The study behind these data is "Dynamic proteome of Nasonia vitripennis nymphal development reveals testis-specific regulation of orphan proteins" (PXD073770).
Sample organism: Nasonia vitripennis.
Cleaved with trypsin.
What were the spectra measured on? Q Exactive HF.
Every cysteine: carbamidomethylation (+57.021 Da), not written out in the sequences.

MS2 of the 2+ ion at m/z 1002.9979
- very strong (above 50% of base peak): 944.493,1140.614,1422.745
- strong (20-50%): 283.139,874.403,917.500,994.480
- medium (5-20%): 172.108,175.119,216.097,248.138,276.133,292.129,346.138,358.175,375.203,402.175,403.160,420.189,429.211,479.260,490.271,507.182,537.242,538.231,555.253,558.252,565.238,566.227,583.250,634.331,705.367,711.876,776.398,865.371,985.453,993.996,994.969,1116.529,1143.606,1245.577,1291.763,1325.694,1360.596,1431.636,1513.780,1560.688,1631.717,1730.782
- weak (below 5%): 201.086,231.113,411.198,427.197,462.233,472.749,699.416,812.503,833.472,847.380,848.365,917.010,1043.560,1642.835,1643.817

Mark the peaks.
{"175.12": "y1", "490.27": "y4", "634.33": "y6", "705.37": "y7", "776.40": "y8", "944.49": "y10", "472.75": "y10^2", "1043.56": "y11", "1140.61": "y12", "1325.69": "y14", "1422.75": "y15", "711.88": "y15^2", "1642.84": "y17", "216.10": "b2", "420.19": "b4", "583.25": "b5", "346.14": "b3-NH3", "402.18": "b4-H2O", "403.16": "b4-NH3", "565.24": "b5-H2O", "566.23": "b5-NH3", "555.25": "a5", "994.00": "precursor-H2O^2", "994.48": "precursor-NH3^2", "283.14": "int. PGQ", "292.13": "int. SFG", "479.26": "int. PGQPV"}

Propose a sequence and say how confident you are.
QSFGYPGQPVPAAAGSPFAR
Estimated probability: 99%
Other contenders: nothing close
Another precursor seems to contribute: QFVAEADEIEPGTEWER [z=2] - b2 276.13, b3 375.20, y7 874.40, y9 1116.53, y10 1245.58, y11 1360.60, y12 1431.64, y13 1560.69, y14 1631.72, y15 1730.78